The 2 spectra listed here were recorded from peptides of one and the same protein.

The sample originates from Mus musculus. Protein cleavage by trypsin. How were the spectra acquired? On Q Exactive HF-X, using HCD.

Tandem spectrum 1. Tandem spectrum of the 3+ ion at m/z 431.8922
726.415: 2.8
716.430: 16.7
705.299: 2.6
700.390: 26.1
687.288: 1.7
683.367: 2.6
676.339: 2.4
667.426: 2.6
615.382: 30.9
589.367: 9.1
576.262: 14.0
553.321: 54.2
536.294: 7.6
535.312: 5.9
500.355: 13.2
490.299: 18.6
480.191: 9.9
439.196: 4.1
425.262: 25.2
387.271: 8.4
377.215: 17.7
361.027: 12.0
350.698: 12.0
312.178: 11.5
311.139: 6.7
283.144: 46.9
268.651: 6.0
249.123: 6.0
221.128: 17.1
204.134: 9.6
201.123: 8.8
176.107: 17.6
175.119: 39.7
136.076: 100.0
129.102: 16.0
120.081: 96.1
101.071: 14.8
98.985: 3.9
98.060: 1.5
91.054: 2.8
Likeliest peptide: QM(+15.99)FGPQVLTTR (0.99)
Explained peaks: immonium F (120.081), y1 (175.119), y4 (490.299), y3 (377.215), a1 (101.071), b4 (480.191), y5 (589.367), b6 (705.299), b6-H2O (687.288)
Likely co-fragmented peptide: FTDILVR (2+, m/z 432.25): b2 (249.123), y3 (387.271), y4 (500.355), y5 (615.382), y6 (716.430)

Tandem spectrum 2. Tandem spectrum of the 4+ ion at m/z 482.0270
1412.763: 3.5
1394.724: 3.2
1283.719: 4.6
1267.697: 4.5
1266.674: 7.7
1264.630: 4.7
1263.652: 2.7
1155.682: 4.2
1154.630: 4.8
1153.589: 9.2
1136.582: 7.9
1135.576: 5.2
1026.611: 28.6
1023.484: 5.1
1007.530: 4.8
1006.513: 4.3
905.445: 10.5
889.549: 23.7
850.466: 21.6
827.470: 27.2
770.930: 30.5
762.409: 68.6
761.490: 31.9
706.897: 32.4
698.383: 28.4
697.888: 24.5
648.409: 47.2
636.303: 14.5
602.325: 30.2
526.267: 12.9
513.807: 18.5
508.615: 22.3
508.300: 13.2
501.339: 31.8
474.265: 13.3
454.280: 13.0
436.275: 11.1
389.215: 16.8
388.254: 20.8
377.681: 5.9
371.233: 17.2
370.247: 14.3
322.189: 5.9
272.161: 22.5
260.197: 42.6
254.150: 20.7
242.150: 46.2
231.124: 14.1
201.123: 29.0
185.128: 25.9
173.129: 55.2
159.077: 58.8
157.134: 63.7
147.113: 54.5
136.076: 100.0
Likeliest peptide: LSALQEEKHQLFLQLK (0.99)
Explained peaks: y12-NH3^2+ (762.409), internal AL-CO (157.134), internal SA (159.077), a2 (173.129), y1 (147.113), y5 (648.409), internal LQ (242.150), y2 (260.197), y11^2+ (706.897), y6 (761.490), y4 (501.339), y12^2+ (770.930), b2 (201.123), y8 (1026.611), y11-NH3^2+ (698.383), y13^2+ (827.470), internal AL (185.128), y11-H2O^2+ (697.888), y7 (889.549), b3 (272.161), y3 (388.254), b3-H2O (254.150), y8^2+ (513.807), y3-H2O (370.247)

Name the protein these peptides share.
G protein pathway suppressor 2 (Gps2, Q921N8).

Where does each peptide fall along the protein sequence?
LSALQEEKHQLFLQLK (76-91), QMFGPQVLTTR (152-162).

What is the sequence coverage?
Coverage = 27/327 residues = 8%.